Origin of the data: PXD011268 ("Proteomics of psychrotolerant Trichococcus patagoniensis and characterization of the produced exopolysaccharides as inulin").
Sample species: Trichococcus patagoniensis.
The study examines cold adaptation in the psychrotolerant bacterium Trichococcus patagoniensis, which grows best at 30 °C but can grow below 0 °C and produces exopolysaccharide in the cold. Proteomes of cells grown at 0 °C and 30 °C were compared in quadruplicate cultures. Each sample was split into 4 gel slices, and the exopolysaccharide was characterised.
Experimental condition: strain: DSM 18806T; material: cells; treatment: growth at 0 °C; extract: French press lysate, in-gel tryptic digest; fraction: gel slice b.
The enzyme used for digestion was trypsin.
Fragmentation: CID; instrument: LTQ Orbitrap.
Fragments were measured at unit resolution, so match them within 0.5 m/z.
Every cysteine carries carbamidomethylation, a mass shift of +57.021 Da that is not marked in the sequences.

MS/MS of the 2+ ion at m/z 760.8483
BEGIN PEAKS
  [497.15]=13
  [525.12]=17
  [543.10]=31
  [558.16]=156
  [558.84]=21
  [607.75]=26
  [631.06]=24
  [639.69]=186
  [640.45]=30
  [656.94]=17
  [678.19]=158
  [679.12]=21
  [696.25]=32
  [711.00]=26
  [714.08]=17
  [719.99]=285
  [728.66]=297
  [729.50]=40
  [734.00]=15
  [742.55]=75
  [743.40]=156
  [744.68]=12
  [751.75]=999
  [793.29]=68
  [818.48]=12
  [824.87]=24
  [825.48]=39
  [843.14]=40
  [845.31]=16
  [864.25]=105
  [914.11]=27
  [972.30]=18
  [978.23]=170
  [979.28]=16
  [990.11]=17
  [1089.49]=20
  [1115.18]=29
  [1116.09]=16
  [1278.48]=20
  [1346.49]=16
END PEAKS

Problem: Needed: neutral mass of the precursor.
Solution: From (m/z − 1.00728) × 2 we get 1519.682 Da.

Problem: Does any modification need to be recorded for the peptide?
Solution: Yes, report oxidation on M8.

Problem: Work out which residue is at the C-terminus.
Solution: R, that is, arginine.

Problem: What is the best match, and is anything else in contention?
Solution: ELYHNADM(+15.99)VQER
How sure: 99%
Alternative assignments: none close

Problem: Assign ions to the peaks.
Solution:
678.19: y5
793.29: y6
864.25: y7
978.23: y8
1115.18: y9
558.16: y9++
639.69: y10++
696.25: y11++
543.10: b4
843.14: b7
711.00: b6-NH3
751.75: precursor-H2O++
679.12: y5 iso1
979.28: y8 iso1
1116.09: y9 iso1